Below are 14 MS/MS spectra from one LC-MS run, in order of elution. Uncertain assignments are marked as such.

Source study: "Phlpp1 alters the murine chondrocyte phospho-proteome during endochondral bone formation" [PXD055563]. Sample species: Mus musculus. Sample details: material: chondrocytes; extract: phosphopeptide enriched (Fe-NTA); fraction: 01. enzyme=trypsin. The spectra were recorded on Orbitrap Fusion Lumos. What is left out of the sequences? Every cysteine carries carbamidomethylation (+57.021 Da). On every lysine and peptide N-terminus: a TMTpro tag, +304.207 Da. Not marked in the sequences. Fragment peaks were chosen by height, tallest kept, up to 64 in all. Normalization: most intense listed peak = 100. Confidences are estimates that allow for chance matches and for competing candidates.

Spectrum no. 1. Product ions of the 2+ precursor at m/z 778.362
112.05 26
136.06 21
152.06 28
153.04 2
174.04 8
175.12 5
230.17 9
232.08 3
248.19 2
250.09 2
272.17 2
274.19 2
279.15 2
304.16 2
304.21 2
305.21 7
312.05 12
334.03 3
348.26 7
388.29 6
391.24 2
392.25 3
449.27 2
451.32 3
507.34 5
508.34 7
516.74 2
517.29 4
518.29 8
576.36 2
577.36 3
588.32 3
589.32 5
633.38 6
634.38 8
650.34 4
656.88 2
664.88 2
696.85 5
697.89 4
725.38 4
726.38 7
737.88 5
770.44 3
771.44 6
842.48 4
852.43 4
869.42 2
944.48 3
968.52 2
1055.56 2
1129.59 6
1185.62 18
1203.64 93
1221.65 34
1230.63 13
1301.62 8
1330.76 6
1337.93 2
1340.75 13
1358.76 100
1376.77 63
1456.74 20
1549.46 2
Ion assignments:
  305.21 cleaved tag
  392.25 b1
  449.27 b2
  451.32 y1
  508.34 y2
  518.29 b3-H3PO4
  577.36 y3-H3PO4
  589.32 b4-H3PO4
  634.38 y4-H3PO4
  726.38 b5-H3PO4
  771.44 y5-H3PO4
  842.48 y6-H3PO4
  869.42 y5
ID: SGS(ph)AHGS(ph)GK 90%

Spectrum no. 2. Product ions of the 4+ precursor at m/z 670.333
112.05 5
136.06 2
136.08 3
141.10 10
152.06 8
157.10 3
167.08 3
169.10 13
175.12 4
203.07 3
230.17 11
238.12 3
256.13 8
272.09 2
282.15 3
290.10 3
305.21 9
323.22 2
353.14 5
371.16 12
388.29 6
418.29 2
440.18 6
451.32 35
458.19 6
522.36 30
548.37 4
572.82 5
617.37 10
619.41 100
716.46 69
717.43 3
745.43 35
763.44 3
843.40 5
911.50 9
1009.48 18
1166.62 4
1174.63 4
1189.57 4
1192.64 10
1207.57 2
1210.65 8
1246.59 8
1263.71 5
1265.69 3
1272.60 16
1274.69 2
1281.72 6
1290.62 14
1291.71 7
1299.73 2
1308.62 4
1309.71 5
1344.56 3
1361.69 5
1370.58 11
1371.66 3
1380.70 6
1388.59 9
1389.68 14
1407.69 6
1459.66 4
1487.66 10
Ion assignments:
  141.10 int. PA-CO
  169.10 int. PA
  203.07 int. SD
  238.12 int. PAS-H2O
  256.13 int. PAS
  272.09 int. SDS-H2O
  290.10 int. SDS
  305.21 cleaved tag
  371.16 int. PASD
  451.32 y1
  458.19 int. PASDS
  522.36 y2
  617.37 b3-H3PO4
  619.41 y3
  716.46 y4
  745.43 b4-H3PO4
  843.40 b4
  1009.48 b6-H3PO4
  1207.57 b8-H3PO4
  1308.62 b9-H3PO4
  1388.59 b9-H2O
  1407.69 b10-H3PO4
  1487.66 b10-H2O
ID: RSS(ph)QPS(ph)PTTVPASDSPPAK 55%; or RS(ph)SQPS(ph)PTTVPASDSPPAK 45%
These differ only in where the modification sits.

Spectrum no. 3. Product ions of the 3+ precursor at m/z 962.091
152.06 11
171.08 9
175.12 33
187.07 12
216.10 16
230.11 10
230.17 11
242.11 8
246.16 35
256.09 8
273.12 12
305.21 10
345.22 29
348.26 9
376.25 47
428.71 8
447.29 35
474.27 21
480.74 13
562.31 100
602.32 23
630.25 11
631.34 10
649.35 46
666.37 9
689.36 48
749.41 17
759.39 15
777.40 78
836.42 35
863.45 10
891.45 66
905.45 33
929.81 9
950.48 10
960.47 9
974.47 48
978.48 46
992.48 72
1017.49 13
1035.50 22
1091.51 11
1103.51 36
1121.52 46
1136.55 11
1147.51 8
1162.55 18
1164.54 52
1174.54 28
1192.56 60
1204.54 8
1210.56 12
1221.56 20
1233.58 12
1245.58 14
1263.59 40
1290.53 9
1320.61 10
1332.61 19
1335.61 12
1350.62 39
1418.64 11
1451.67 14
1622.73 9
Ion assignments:
  175.12 y1
  187.07 int. AD
  216.10 int. SQ
  230.11 int. SAA
  246.16 y2
  273.12 int. GNT
  305.21 cleaved tag
  345.22 y3
  348.26 a1
  376.25 b1
  447.29 b2
  474.27 y4
  562.31 b3
  602.32 y5
  631.34 b4-H2O
  649.35 b4
  689.36 y6
  749.41 a5
  759.39 b5-H2O
  777.40 b5
  836.42 y7
  863.45 a6
  891.45 b6
  905.45 y8-H3PO4
  950.48 a7
  960.47 b7-H2O
  978.48 b7
  992.48 y9-H3PO4
  1017.49 b8-H2O
  1035.50 b8
  1121.52 y10-H3PO4
  1136.55 a9
  1147.51 b9-NH3
  1164.54 b9
  1192.56 y11-H3PO4
  1204.54 b10-NH3
  1221.56 b10
  1263.59 y12-H3PO4
  1290.53 y11
  1335.61 b11
  1350.62 y13-H3PO4
  1418.64 b12-H2O
  1451.67 y14-H3PO4
  1622.73 y16-H3PO4
ID: AADSQNSGEGNTSAAESS(ph)FSQEVAR 95%

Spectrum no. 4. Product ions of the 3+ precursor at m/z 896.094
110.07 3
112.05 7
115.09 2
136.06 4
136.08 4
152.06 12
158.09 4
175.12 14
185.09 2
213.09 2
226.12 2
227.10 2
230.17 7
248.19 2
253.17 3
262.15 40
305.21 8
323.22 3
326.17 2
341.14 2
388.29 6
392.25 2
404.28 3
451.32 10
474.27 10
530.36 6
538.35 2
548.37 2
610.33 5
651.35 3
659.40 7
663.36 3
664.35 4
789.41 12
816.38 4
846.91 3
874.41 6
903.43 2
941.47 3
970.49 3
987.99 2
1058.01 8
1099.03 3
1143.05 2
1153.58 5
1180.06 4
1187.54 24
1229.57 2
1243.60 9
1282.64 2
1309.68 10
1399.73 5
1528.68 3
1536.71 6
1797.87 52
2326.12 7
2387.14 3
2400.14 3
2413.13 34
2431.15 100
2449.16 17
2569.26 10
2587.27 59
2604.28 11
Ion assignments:
  158.09 y1-NH3
  175.12 y1
  305.21 cleaved tag
  392.25 b1
  474.27 y4
  903.43 y16++
  941.47 y18-H3PO4++
  987.99 b15++
  1058.01 b17-H3PO4++
  1099.03 y20-H3PO4++
  1153.58 y11-H3PO4
  1309.68 y12-H3PO4
ID: SWESSSPVDRPELEAAS(ph)PTTR 85%; or other 15%

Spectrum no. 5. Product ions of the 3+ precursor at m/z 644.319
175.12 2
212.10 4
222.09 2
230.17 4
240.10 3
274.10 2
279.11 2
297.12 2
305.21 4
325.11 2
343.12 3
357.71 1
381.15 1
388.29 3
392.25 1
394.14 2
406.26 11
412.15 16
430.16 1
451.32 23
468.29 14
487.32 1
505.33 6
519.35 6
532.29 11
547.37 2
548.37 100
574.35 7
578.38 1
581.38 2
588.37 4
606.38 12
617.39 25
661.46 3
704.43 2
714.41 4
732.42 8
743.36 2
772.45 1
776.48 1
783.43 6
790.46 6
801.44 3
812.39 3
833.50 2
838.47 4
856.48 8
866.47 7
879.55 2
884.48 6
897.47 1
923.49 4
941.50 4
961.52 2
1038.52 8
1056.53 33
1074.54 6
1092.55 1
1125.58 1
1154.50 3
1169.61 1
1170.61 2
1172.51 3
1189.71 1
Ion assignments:
  274.10 int. TGD
  305.21 cleaved tag
  406.26 b1
  451.32 y1
  487.32 b2-H2O
  505.33 b2
  548.37 y2
  574.35 b3-H3PO4
  661.46 y3
  732.42 b5-H3PO4
  743.36 b4
  776.48 y4
  812.39 b5-H2O
  833.50 y5
  1172.51 b9-H3PO4
ID: TVS(ph)ASS(ph)TGDLPK 60%; or TVS(ph)ASST(ph)GDLPK 30%; or TVS(ph)AS(ph)STGDLPK 5%
These differ only in where the modification sits.

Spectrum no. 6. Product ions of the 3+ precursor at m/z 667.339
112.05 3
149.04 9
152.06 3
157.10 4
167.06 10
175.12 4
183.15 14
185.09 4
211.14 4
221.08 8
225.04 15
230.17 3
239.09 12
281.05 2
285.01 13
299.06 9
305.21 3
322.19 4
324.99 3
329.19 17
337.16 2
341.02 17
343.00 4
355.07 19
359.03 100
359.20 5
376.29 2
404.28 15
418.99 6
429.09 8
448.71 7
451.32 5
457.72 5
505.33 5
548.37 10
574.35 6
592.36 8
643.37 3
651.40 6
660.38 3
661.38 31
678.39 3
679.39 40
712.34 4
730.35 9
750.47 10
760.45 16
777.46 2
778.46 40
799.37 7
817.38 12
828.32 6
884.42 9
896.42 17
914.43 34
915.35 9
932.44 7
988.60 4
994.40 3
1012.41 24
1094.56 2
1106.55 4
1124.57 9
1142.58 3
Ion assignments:
  157.10 int. PS-CO
  175.12 y1
  183.15 int. PL-CO
  185.09 int. PS
  211.14 int. PL
  305.21 cleaved tag
  359.20 y3
  376.29 a1
  404.28 b1
  457.72 y10-H3PO4++
  505.33 b2
  574.35 b3-H2O
  592.36 b3
  651.40 a4
  661.38 b4-H2O
  679.39 b4
  730.35 y8-H3PO4
  750.47 a5
  760.45 b5-H2O
  778.46 b5
  817.38 y9-H3PO4
  828.32 y8
  914.43 y10-H3PO4
  915.35 y9
  988.60 b7
  994.40 y10-H2O
  1012.41 y10
  1124.57 y12-H3PO4
ID: VTSSVPLPSGGTSS(ph)PSR 65%; or VTSSVPLPSGGTS(ph)SPSR 15%; or VTSSVPLPSGGT(ph)SSPSR 15%
These differ only in where the modification sits.

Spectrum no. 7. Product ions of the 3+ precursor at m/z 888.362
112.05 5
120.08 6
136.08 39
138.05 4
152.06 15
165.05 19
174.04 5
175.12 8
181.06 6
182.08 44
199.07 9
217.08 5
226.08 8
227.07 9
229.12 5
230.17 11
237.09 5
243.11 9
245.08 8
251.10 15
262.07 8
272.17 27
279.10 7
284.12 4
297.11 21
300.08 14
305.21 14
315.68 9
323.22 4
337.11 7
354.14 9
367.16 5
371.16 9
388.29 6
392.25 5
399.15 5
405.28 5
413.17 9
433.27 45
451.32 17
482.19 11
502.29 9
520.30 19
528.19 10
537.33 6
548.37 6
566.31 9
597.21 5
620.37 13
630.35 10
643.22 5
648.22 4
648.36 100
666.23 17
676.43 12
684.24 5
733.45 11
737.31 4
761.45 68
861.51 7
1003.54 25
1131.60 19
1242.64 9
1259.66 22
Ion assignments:
  136.08 Imm-Y
  182.08 y1
  217.08 int. ED-CO
  227.07 int. ED-H2O
  229.12 int. DL
  243.11 int. QN
  245.08 int. ED
  279.10 y2-H2O
  297.11 y2
  305.21 cleaved tag
  405.28 a1
  433.27 b1
  502.29 b2-H2O
  520.30 b2
  620.37 a3
  630.35 b3-H2O
  648.36 b3
  733.45 a4
  761.45 b4
  1003.54 b6
  1131.60 b7
  1242.64 b8-NH3
  1259.66 b8
ID: QSQIQNQQS(ph)S(ph)DLDSDVEDY 40%; or QSQIQNQQSS(ph)DLDS(ph)DVEDY 35%; or QSQIQNQQS(ph)SDLDS(ph)DVEDY 25%
These differ only in where the modification sits.

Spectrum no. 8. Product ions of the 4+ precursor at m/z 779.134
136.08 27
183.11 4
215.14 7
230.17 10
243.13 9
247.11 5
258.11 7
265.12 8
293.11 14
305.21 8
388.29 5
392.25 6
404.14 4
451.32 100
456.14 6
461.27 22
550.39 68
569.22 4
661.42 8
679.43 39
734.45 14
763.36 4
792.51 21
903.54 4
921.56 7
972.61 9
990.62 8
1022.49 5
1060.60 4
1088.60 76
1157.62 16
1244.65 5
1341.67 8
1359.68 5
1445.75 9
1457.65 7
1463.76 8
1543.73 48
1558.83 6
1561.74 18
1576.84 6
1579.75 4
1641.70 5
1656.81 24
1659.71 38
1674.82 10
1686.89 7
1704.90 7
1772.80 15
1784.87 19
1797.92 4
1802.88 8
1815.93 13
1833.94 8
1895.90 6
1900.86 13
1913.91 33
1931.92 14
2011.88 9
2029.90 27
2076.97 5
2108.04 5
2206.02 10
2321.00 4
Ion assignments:
  136.08 Imm-Y
  215.14 int. EL-CO
  243.13 int. EL
  258.11 int. QE
  265.12 int. EY-CO
  293.11 int. EY
  305.21 cleaved tag
  392.25 b1
  451.32 y1
  461.27 b2-H3PO4
  550.39 y2
  661.42 y3-H2O
  679.43 y3
  792.51 y4
  903.54 y5-H2O
  921.56 y5
  990.62 b4-H3PO4
  1060.60 a4
  1088.60 b4
  1157.62 b5-H3PO4
  1244.65 b6-H3PO4
  1359.68 b7-H3PO4
  1457.65 b7
  1561.74 b9-H3PO4
  1641.70 b9-H2O
  1659.71 b9
  1674.82 b10-H3PO4
  1772.80 b10
  1802.88 b11-H3PO4
  1900.86 b11
  1931.92 b12-H3PO4
  2011.88 b12-H2O
  2029.90 b12
ID: SS(ph)PKS(ph)SDSDLQEYELEVK 85%; or SS(ph)PKSS(ph)DSDLQEYELEVK 15%
These differ only in where the modification sits.

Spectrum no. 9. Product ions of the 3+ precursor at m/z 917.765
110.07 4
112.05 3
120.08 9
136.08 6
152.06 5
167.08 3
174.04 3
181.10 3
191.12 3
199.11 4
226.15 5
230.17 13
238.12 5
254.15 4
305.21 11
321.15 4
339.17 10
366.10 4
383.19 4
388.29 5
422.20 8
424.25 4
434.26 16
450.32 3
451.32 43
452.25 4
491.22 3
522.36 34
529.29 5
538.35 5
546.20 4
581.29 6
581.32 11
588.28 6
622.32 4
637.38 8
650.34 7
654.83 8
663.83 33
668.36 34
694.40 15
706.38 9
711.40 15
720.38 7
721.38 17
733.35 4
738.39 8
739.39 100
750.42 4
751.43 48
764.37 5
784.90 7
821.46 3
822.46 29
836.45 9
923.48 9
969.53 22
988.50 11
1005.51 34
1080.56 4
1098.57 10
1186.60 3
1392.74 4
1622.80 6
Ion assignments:
  120.08 Imm-F
  181.10 int. PT-H2O
  199.11 int. PT
  305.21 cleaved tag
  366.10 int. PST(ph)
  434.26 b1
  451.32 y1
  522.36 y2
  581.32 b2
  637.38 y3
  650.34 b3-H2O
  668.36 b3
  694.40 y4
  711.40 a4
  721.38 b4-H2O
  739.39 b4
  751.43 y5
  822.46 y6
  836.45 b5
  923.48 b6
  969.53 y7
  1080.56 y8-H2O
  1098.57 y8
ID: EFSAPST(ph)PTGT(ph)LEFAGGDAK 50%; or EFSAPST(ph)PT(ph)GTLEFAGGDAK 40%
These differ only in where the modification sits.

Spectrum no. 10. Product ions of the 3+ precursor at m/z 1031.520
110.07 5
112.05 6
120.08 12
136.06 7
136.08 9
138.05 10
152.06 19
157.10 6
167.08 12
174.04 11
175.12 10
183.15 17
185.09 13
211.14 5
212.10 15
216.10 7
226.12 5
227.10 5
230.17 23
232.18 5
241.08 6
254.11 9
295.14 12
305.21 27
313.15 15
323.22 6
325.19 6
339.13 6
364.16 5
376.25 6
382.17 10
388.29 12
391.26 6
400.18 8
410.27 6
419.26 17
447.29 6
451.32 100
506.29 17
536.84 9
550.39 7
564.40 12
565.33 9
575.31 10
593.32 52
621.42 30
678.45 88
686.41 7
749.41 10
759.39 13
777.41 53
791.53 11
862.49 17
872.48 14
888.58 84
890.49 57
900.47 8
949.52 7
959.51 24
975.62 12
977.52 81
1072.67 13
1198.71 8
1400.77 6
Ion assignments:
  120.08 Imm-F
  157.10 int. SP-CO
  167.08 int. SP-H2O
  183.15 int. PL-CO
  185.09 int. SP
  211.14 int. PL
  212.10 int. PN
  216.10 int. NT
  295.14 int. PNT-H2O
  305.21 cleaved tag
  313.15 int. PNT
  325.19 int. PLGG
  391.26 a1
  400.18 int. SPNT
  419.26 b1
  451.32 y1
  506.29 b2
  536.84 y8++
  564.40 y2
  565.33 a3
  575.31 b3-H2O
  593.32 b3
  621.42 y3
  678.45 y4
  749.41 a5
  759.39 b5-H2O
  777.41 b5
  791.53 y5
  862.49 a6
  872.48 b6-H2O
  888.58 y6
  890.49 b6
  949.52 a7
  959.51 b7-H2O
  975.62 y7
  977.52 b7
  1072.67 y8
  1198.71 y10-H3PO4
  1400.77 y12-H3PO4
ID: NSSPSISPNTSFASDGS(ph)PSPLGGIK 90%; or NSSPSISPNTSFAS(ph)DGSPSPLGGIK 5%
These differ only in where the modification sits.

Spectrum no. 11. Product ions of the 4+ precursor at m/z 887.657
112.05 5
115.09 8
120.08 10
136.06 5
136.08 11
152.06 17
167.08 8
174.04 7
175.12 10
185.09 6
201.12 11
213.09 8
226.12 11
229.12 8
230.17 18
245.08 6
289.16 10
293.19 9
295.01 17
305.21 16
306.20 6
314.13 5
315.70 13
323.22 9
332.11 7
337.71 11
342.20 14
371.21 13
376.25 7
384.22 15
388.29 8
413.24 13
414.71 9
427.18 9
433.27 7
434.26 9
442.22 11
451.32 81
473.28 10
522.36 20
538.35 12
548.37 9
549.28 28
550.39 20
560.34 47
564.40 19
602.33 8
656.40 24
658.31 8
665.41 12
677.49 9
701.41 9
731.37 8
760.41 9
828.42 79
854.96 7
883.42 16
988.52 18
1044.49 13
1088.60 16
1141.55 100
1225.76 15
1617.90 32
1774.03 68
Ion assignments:
  175.12 y1
  289.16 y2
  305.21 cleaved tag
  314.13 int. PSE
  376.25 b1
  414.71 y7++
  427.18 int. PEEA
  473.28 y4
  560.34 b3-H3PO4
  602.33 y5
  658.31 b3
  731.37 y6
  828.42 y7
  883.42 b5
  1044.49 y9
  1141.55 y10
ID: ATT(ph)PQLTDVS(ph)EDLDQQSLPSEPEEALNR 35%; or ATT(ph)PQLTDVSEDLDQQS(ph)LPSEPEEALNR 25%; or AT(ph)TPQLTDVS(ph)EDLDQQSLPSEPEEALNR 10%; or AT(ph)TPQLTDVSEDLDQQS(ph)LPSEPEEALNR 10%; or other 20%
These differ only in where the modification sits.

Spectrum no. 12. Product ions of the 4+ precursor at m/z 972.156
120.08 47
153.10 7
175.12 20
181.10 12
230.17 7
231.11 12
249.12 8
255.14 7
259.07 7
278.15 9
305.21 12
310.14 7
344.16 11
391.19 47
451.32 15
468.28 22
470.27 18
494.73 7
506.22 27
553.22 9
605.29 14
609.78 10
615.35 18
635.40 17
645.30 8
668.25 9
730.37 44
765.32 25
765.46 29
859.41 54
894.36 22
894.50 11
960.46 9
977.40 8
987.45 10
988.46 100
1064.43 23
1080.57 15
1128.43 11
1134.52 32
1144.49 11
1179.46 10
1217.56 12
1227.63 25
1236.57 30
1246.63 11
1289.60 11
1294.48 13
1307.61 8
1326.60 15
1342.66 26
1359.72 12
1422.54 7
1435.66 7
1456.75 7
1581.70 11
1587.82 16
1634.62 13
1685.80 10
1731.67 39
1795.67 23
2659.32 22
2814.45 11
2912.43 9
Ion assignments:
  120.08 Imm-F
  175.12 y1
  231.11 int. FT-H2O
  249.12 int. FT
  305.21 cleaved tag
  310.14 int. PPD
  391.19 y3
  468.28 b1
  506.22 y4
  553.22 int. PPDQD
  605.29 y5
  615.35 b2
  668.25 int. PPDQDD
  730.37 b3
  765.32 y6
  859.41 b4
  894.36 y7
  960.46 a5
  977.40 y8-CH4SO
  988.46 b5
  1064.43 y9-CH4SO
  1128.43 y9
  1179.46 y10-CH4SO
  1236.57 b7
  1289.60 b8-H2O
  1294.48 y11-CH4SO
  1307.61 b8
  1422.54 y12-CH4SO
  1435.66 b9
  1634.62 y14-CH4SO
  1731.67 y15-CH4SO
  1795.67 y15
ID: YFDEEFTAQM(ox)ITIT(ph)PPDQDDSM(ox)ECVDSER 75%; or YFDEEFTAQM(ox)IT(ph)ITPPDQDDSM(ox)ECVDSER 25%
These differ only in where the modification sits.

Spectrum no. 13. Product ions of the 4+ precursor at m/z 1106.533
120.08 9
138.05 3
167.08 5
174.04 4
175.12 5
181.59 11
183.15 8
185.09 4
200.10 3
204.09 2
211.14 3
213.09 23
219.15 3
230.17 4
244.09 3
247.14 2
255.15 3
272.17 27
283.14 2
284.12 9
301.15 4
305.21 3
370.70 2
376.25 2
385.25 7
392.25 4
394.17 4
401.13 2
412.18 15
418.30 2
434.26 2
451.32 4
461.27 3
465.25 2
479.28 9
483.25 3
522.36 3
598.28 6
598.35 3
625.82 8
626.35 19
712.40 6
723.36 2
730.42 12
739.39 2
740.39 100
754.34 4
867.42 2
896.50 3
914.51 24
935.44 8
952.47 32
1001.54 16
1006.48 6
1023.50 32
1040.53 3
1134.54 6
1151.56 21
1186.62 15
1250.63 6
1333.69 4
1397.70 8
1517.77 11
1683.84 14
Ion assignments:
  120.08 Imm-F
  167.08 int. SP-H2O
  175.12 y1
  183.15 int. PI-CO
  185.09 int. SP
  200.10 int. AQ
  211.14 int. PI
  213.09 int. PD
  219.15 int. VF-CO
  244.09 int. QD
  247.14 int. VF
  255.15 y2-NH3
  272.17 y2
  284.12 int. PDA
  305.21 cleaved tag
  385.25 y3
  392.25 b1
  412.18 int. PDAQ
  461.27 b2-H2O
  479.28 b2
  483.25 int. PIGSQ
  598.28 int. PIGSQD
  598.35 a3
  626.35 b3
  712.40 a4
  723.36 b4-NH3
  730.42 y6
  740.39 b4
  896.50 y8-H2O
  914.51 y8
  935.44 b6-NH3
  952.47 b6
  1001.54 y9
  1006.48 b7-NH3
  1023.50 b7
  1134.54 b8-NH3
  1151.56 b8
  1186.62 y11
  1250.63 b9
  1333.69 y12
  1397.70 b10
  1517.77 y14
  1683.84 y16-H3PO4
ID: SSFNPDAQVFVPIGSQDSSLSSSPS(ph)PSFGQSPSPTFIPR 75%; or SSFNPDAQVFVPIGSQDSSLSSS(ph)PSPSFGQSPSPTFIPR 10%; or other 15%
These differ only in where the modification sits.

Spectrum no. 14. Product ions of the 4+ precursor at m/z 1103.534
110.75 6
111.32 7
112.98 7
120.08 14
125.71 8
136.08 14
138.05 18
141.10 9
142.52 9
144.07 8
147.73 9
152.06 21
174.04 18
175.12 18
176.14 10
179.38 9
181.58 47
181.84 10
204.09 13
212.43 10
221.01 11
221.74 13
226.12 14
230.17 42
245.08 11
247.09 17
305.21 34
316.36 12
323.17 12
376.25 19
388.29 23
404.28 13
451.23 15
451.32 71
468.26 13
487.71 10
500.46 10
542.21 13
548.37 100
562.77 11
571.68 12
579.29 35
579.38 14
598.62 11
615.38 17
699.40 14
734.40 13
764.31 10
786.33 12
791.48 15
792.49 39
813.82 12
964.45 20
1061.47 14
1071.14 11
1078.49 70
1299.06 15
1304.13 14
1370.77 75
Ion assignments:
  120.08 Imm-F
  305.21 cleaved tag
  323.17 int. QPP
  451.23 int. QPPQ
  451.32 y1
  548.37 y2
  579.29 int. PPQQQ
  734.40 b4
  792.49 y4
  964.45 b6
  1061.47 b7-NH3
  1078.49 b7
  1370.77 y9
ID: SVNEDDNPPS(ph)PIGGDM(ox)MDSLISQLQPPQQQPFPK 25%; or SVNEDDNPPS(ph)PIGGDMM(ox)DSLISQLQPPQQQPFPK 25%; or other 50%
These differ only in where the modification sits.